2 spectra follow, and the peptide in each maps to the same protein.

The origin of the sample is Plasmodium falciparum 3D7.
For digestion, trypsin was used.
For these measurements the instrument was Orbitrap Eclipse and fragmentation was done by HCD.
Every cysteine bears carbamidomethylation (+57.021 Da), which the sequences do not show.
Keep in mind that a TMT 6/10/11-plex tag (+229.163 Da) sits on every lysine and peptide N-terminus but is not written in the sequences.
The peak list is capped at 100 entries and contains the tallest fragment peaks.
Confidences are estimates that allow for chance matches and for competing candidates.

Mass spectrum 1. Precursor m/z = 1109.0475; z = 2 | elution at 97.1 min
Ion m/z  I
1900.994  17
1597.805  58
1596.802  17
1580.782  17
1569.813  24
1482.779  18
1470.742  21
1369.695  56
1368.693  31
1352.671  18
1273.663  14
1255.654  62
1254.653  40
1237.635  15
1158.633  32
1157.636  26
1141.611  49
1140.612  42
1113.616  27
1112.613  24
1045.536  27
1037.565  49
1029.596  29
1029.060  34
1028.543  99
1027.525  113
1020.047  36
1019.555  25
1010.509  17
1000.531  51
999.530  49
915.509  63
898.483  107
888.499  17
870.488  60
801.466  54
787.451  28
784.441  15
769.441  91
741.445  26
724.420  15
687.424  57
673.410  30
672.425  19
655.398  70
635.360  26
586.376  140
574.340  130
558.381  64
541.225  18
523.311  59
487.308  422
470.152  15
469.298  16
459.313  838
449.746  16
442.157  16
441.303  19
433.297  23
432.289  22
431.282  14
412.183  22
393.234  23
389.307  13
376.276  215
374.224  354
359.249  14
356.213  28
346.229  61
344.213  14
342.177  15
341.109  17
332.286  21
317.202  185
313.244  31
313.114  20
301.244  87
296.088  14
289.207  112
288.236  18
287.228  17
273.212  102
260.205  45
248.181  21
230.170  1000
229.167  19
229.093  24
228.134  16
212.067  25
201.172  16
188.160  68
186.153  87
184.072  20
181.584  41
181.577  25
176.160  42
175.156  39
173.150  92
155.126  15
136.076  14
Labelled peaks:
ion	m/z
y1	376.276
y2	523.311
b1	317.202
b2	374.224
b3	487.308
b4	586.376
y1-NH3	359.249
y3-CH4SO	574.340
y4-CH4SO	687.424
y5-CH4SO	801.466
y6-CH4SO	915.509
y8-CH4SO	1157.636
b2-H2O	356.213
b3-H2O	469.298
b5-H3PO4	655.398
b6-H3PO4	769.441
b7-H3PO4	898.483
b8-H3PO4	1027.525
b9-H3PO4	1140.612
b10-H3PO4	1254.653
b11-H3PO4	1368.693
b13-H3PO4	1596.802
a1	289.207
a2	346.229
a3	459.313
a4	558.381
internal LN	228.134
internal NN	229.093
internal LNN	342.177
whole tag	230.170
b9-H3PO4 isotope	1141.611
y8-CH4SO isotope	1158.633
Hits:
* SGLVS(+79.97)NEELNNLDM(+15.99)K (confidence 99%)

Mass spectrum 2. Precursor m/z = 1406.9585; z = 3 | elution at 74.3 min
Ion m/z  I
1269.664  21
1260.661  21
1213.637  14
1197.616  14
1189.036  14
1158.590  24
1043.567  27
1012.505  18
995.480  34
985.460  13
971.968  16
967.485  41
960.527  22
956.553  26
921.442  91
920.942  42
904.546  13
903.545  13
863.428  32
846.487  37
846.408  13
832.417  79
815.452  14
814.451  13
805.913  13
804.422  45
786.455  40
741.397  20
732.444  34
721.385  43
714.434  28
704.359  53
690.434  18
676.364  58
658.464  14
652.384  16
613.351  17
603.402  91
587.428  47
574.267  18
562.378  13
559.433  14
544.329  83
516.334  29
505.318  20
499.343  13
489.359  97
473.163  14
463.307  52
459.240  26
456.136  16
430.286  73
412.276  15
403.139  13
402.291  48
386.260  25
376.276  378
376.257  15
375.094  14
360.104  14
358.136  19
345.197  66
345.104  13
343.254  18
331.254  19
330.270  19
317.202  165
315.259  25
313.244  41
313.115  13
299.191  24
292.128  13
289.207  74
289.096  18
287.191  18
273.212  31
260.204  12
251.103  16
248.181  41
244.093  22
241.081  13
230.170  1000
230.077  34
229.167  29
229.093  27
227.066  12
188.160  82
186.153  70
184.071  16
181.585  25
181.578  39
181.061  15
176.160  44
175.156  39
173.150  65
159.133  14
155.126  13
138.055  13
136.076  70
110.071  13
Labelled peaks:
ion	m/z
y1	376.276
y2	489.359
y3	603.402
y4	732.444
y5	846.487
y6	960.527
b1	317.202
b2	430.286
b3	544.329
b4	704.359
b5	832.417
b6	995.480
b8(2+)	741.397
b9(2+)	805.913
b10(2+)	863.428
b11(2+)	920.942
b12(2+)	985.460
y4-H2O	714.434
y7-CH4SO	1043.567
y8-CH4SO	1158.590
b2-H2O	412.276
a1	289.207
a2	402.291
a3	516.334
a4	676.364
a5	804.422
a6	967.485
internal DND	345.104
internal QDN	358.136
internal EDD	360.104
internal NCQ	403.139
internal QDND	473.163
immonium Y	136.076
whole tag	230.170
b11(2+) isotope	921.442
Hits:
* SLNCQYKEEDDEYQDNDYNDDM(+15.99)NNENIK (confidence 99%)

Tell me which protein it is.
AP2 domain transcription factor, putative (PF3D7_1107800, Q8IIS4).